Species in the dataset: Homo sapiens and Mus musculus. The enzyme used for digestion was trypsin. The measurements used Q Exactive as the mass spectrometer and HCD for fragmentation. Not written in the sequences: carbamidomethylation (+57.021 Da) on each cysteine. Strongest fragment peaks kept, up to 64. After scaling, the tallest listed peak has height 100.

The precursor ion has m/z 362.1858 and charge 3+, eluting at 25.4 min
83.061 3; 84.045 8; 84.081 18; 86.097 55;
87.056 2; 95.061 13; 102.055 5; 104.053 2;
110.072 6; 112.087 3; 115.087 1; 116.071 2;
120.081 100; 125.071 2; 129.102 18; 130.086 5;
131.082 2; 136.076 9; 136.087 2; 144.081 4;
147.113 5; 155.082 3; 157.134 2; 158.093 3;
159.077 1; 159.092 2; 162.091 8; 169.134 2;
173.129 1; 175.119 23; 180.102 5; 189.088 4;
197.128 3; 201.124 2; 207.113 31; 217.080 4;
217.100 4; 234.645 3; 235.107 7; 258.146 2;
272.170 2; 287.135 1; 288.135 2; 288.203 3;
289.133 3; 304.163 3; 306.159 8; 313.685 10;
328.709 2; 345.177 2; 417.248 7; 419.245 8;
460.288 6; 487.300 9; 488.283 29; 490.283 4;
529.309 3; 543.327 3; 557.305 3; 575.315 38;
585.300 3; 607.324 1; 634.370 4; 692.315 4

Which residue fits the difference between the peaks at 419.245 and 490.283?
With a residue mass of 71.037, alanine (A) matches the gap of 71.038.

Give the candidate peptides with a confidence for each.
KESYSALMR [fairly confident, 85%]; else SFSEFPSRK [doubtful, 10%]
Different peptides fit this precursor.

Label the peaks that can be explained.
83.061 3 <unknown>; 84.045 8 <immonium E-H2O>; 84.081 18 <immonium K-NH3>; 86.097 55 <immonium L/I>;
87.056 2 <unknown>; 95.061 13 <unknown>; 102.055 5 <immonium E>; 104.053 2 <immonium M>;
110.072 6 <unknown>; 112.087 3 <immonium R-NH3>; 115.087 1 <unknown>; 116.071 2 <unknown>;
120.081 100 <unknown>; 125.071 2 <unknown>; 129.102 18 <unknown>; 130.086 5 <unknown>;
131.082 2 <unknown>; 136.076 9 <immonium Y>; 136.087 2 <unknown>; 144.081 4 <unknown>;
147.113 5 <unknown>; 155.082 3 <unknown>; 157.134 2 <unknown>; 158.093 3 <y1-NH3+>;
159.077 1 <unknown>; 159.092 2 <unknown>; 162.091 8 <unknown>; 169.134 2 <unknown>;
173.129 1 <unknown>; 175.119 23 <y1+>; 180.102 5 <unknown>; 189.088 4 <unknown>;
197.128 3 <unknown>; 201.124 2 <unknown>; 207.113 31 <unknown>; 217.080 4 <unknown>;
217.100 4 <unknown>; 234.645 3 <unknown>; 235.107 7 <unknown>; 258.146 2 <b2+>;
272.170 2 <unknown>; 287.135 1 <unknown>; 288.135 2 <unknown>; 288.203 3 <unknown>;
289.133 3 <y2-NH3+>; 304.163 3 <unknown>; 306.159 8 <y2+>; 313.685 10 <unknown>;
328.709 2 <unknown>; 345.177 2 <b3+>; 417.248 7 <unknown>; 419.245 8 <y3+>;
460.288 6 <unknown>; 487.300 9 <unknown>; 488.283 29 <unknown>; 490.283 4 <y4+>;
529.309 3 <unknown>; 543.327 3 <unknown>; 557.305 3 <unknown>; 575.315 38 <unknown>;
585.300 3 <unknown>; 607.324 1 <unknown>; 634.370 4 <unknown>; 692.315 4 <unknown>